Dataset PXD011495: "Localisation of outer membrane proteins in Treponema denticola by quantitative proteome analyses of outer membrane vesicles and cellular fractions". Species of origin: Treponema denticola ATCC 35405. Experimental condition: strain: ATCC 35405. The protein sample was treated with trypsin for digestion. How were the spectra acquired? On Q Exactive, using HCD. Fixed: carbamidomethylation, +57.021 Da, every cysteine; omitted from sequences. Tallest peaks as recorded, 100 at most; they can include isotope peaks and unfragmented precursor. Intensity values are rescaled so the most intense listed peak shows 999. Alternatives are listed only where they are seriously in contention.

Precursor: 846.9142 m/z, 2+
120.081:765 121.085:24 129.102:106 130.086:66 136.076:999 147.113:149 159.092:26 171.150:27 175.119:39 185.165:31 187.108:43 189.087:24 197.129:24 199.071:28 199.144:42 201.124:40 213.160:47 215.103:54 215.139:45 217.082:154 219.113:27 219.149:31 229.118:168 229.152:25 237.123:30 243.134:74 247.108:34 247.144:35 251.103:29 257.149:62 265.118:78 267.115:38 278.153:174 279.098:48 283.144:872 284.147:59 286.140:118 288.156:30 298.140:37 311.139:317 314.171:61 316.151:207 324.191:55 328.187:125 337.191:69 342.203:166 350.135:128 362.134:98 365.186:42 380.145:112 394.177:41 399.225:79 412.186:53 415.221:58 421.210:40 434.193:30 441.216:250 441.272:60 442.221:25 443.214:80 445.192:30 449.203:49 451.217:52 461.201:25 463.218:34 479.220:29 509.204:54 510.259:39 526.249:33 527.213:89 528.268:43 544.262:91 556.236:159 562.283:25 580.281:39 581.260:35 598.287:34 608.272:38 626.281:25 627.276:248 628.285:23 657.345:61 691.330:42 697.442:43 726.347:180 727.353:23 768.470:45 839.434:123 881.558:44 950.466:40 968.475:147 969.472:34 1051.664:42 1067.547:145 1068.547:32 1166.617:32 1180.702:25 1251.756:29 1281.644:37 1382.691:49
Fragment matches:
mz,ion
147.113,y1 +K
278.153,y2 +M
441.216,y3 +Y
627.276,y5 +AD
726.347,y6 +V
839.434,y7 +I
968.475,y8 +E
1067.547,y9 +V
1166.617,y10 +V
1281.644,y11 +D
1382.691,y12 +T
311.139,b2 +FY
412.186,b3 +T
527.213,b4 +D
626.281,b5 +V
129.102,y1-H2O
130.086,y1-NH3
950.466,y8-H2O
394.177,b3-H2O
509.204,b4-H2O
608.272,b5-H2O
283.144,a2
598.287,a5
171.150,int. VV-CO
185.165,int. IV-CO
187.108,int. DV-CO
189.087,int. TD-CO
199.071,int. TD-H2O
199.144,int. VV
201.124,int. VE-CO
213.160,int. IV
215.103,int. DV
215.139,int. EI-CO
217.082,int. TD
229.118,int. VE
237.123,int. YT-CO
243.134,int. EI
247.108,int. YT-H2O
251.103,int. DY-CO
265.118,int. YT
279.098,int. DY
286.140,int. VAD
298.140,int. TDV-H2O
314.171,int. DVV
316.151,int. TDV
324.191,int. VEI-H2O
328.187,int. VVE
342.203,int. VEI
350.135,int. ADY
362.134,int. YTD-H2O
380.145,int. YTD
399.225,int. IVAD
415.221,int. TDVV
441.272,int. VVEI
443.214,int. DVVE
449.203,int. VADY
120.081,imm F
136.076,imm Y
121.085,imm F+i
284.147,a2+i
442.221,y3+i
628.285,y5+i
727.353,y6+i
969.472,y8+i
1068.547,y9+i
Sequence: FYTDVVEIVADYMK (confidence 0.99)
Formula: C79H117N15O24S
Precursor error: +1.3 ppm
Explained intensity: 84%
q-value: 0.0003
Protein match: Pyruvate-ferredoxin oxidoreductase (TDE_2198, Q73KL9)
Position in protein: 235-248
Organism: Treponema denticola
Observed mass: 1691.814 Da
Order taken from the database: F1-Y2, A10-D11